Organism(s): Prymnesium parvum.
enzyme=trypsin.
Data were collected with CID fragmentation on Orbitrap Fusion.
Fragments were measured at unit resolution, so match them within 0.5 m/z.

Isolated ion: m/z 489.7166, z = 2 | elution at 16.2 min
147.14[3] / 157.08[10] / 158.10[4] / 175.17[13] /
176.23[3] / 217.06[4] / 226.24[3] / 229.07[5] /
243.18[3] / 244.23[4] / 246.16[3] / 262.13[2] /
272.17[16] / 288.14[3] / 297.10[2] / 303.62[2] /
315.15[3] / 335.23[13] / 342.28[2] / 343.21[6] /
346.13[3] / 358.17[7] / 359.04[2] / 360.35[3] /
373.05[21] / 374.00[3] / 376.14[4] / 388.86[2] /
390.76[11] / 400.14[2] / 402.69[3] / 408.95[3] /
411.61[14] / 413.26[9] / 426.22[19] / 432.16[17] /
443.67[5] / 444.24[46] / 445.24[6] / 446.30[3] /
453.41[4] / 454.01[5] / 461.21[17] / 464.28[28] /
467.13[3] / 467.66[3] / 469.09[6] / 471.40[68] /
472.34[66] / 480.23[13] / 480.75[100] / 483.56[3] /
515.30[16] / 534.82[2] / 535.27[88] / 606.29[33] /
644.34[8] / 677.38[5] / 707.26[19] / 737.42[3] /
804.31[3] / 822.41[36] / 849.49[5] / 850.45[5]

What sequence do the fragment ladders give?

Precursor m/z = 489.7166, charge = 2+, neutral mass = 977.419 Da.

y series, C-terminal end first, starting from the mass of water plus a proton (19.018):
y1 175.17: +156.15 = R
y2 335.23: +160.06 = C(+57.02)
y3 464.28: +129.05 = E
y4 535.27: +70.99 = A
y5 606.29: +71.02 = A
y6 707.26: +100.97 = T
y7 822.41: +115.15 = D
From the final y ion to the whole peptide (MH+): 156.02 = a gap that may be R, or G + V (this step gives no order)

For the b series, read from the N-terminus and start from a proton (1.007):
b(n) 157.08: +156.07 = a gap that may be R, or G + V (this step gives no order)
b(n) 272.17: +115.09 = D
b(n) 444.24: +172.07 = a gap that may be A + T, or D + G (this step gives no order)
b(n) 515.30: +71.06 = A
b(n) 644.34: +129.04 = E
From the last b ion to the whole peptide (MH+, less water): 316.08 = a gap that may be C(+57.02) + R (this step gives no order)

Combined: <gap 156.07>DTAAEC[Carbamidomethyl]R. These steps give only the mass of each gap.

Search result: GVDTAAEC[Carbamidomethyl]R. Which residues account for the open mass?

Gap 156.07 -> GV (156.090)
Calculated mass 977.424 Da; observed 977.419 Da.

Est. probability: 0.99
Annotation: 175.17 = y1; 335.23 = y2; 464.28 = y3; 535.27 = y4; 606.29 = y5; 707.26 = y6; 822.41 = y7; 411.61 = y7(2+); 461.21 = y8(2+); 157.08 = b2; 272.17 = b3; 444.24 = b5; 515.30 = b6; 644.34 = b7; 426.22 = b5-H2O; 244.23 = a3; 480.75 = p-H2O(2+); 445.24 = b5 isotope